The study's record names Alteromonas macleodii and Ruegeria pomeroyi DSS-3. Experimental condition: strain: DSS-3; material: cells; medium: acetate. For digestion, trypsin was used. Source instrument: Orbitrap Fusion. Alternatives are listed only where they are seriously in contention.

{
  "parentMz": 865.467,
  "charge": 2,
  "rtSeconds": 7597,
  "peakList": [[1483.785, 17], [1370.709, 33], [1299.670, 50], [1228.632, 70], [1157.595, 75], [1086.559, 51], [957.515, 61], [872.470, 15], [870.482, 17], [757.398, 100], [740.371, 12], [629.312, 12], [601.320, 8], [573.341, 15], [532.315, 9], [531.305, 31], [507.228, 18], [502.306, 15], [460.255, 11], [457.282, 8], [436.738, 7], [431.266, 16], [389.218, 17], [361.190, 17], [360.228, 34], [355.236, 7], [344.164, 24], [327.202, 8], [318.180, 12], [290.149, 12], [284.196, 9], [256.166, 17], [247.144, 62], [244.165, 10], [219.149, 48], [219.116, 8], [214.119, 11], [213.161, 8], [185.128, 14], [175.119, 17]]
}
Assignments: {"y1": 175.12, "y4": 531.31, "y6": 757.40, "y7": 870.48, "y8": 957.52, "y9": 1086.56, "y10": 1157.60, "y11": 1228.63, "y12": 1299.67, "y13": 1370.71, "y14": 1483.79, "b2": 247.14, "b3": 360.23, "b4": 431.27, "b5": 502.31, "b6": 573.34, "y6-NH3": 740.37, "a2": 219.15, "int LA": 185.13, "int VL": 213.16, "int AAA": 214.12, "int LAA": 256.17, "int VLA": 284.20, "int LAAA": 327.20, "int VLAA": 355.24}
Sequence: FVLAAAAESLPEGIWR (99%)
Modified residues: none | Molecular formula: C81H124N20O22 | Calculated mass: 1728.9199 Da | Intensity explained: 81% | Bond coverage: 11 of 15 | Source protein: Cytosol aminopeptidase family protein (SPO3717, Q5LM47) | Organism: Ruegeria pomeroyi | Observed mass: 1728.919 Da